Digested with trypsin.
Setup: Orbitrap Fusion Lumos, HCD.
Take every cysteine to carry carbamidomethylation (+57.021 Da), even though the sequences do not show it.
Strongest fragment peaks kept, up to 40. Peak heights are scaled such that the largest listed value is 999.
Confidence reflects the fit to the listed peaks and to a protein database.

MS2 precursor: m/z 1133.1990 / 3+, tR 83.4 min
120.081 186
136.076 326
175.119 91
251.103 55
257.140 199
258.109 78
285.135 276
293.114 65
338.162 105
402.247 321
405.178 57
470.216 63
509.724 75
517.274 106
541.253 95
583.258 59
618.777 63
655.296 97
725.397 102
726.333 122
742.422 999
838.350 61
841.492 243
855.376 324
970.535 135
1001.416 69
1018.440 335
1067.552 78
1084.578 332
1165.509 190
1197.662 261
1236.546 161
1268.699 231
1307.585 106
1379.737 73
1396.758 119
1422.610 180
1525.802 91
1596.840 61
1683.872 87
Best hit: HFANANAEYFAADYESAEQALNEVPKDLNR
ID confidence: 0.99
Modified residues: none; Elemental formula: C149H217N41O51; Theoretical neutral mass: 3396.5647 Da; Mass error: +3.1 ppm; Share of listed intensity explained: 99%; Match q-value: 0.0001; Observed mass: 3396.575 Da; Residues the ladder does not order: H1-F2, A3-N4, Y14-E15, P25-K26, L28-N29
Fragment assignments: y1 +R = 175.119, y3 +LN = 402.247, y4 +D = 517.274, y6 +PK = 742.422, y7 +V = 841.492, y8 +E = 970.535, y9 +N = 1084.578, y10 +L = 1197.662, y11 +A = 1268.699, y12 +Q = 1396.758, y13 +E = 1525.802, y14 +A = 1596.840, y15 +S = 1683.872, b2 +HF = 285.135, b4 +AN = 470.216, b5 +A = 541.253, b6 +N = 655.296, b7 +A = 726.333, b8 +E = 855.376, b9 +Y = 1018.440, b9²⁺ = 509.724, b10 +F = 1165.509, b10²⁺ = 583.258, b11 +A = 1236.546, b11²⁺ = 618.777, b12 +A = 1307.585, b13 +D = 1422.610, b18²⁺ = 1001.416, y6-NH3 = 725.397, y9-NH3 = 1067.552, y12-NH3 = 1379.737, b3-H2O = 338.162, b8-NH3 = 838.350, a2 = 257.140, int EQ = 258.109, int EY = 293.114, int FAAD = 405.178, immonium F = 120.081, immonium Y = 136.076